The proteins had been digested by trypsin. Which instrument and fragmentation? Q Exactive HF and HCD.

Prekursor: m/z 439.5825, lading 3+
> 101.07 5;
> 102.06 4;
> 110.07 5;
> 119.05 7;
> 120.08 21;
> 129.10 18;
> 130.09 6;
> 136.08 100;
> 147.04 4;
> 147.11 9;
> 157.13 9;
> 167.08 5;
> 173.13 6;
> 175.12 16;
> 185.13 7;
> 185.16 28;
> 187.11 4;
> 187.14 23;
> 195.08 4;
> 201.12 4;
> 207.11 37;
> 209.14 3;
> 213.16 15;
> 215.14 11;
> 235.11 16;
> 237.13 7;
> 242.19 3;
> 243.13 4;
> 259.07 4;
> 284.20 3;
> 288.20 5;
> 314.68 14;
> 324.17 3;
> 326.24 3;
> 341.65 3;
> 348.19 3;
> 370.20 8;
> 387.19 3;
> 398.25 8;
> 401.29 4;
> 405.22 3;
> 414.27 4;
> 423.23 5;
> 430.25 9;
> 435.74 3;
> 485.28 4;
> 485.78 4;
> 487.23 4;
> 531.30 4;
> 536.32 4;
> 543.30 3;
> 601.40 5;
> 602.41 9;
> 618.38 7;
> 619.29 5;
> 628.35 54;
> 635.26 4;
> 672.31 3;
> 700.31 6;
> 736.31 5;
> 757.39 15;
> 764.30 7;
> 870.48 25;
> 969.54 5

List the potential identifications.
  YALVLEPNNKR (0.99)

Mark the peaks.
102.06 = imm. E; 136.08 = imm. Y; 157.13 = AL-CO internal; 175.12 = y1; 185.13 = AL internal; 185.16 = LV-CO internal; 207.11 = a2; 213.16 = LV internal; 215.14 = LE-CO internal; 235.11 = b2; 243.13 = LE internal; 284.20 = ALV internal; 314.68 = y5++; 326.24 = LVL internal; 348.19 = b3; 370.20 = y6-H2O++; 435.74 = y7++; 485.28 = y8++; 485.78 = y8++ iso1; 531.30 = y4; 628.35 = y5; 757.39 = y6; 870.48 = y7; 969.54 = y8

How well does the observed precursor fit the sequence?
Since the calculated m/z is 439.5822, the error works out to +0.6 ppm.

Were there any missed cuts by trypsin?
The missed-cleavage count is 1, with no cut after K10.

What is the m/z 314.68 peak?
The annotation at m/z 314.68 is y5++, which stands for the last 5 residues (PNNKR), charge 2+.

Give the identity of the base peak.
At m/z 136.08: imm. Y, corresponding to the immonium ion of tyrosine.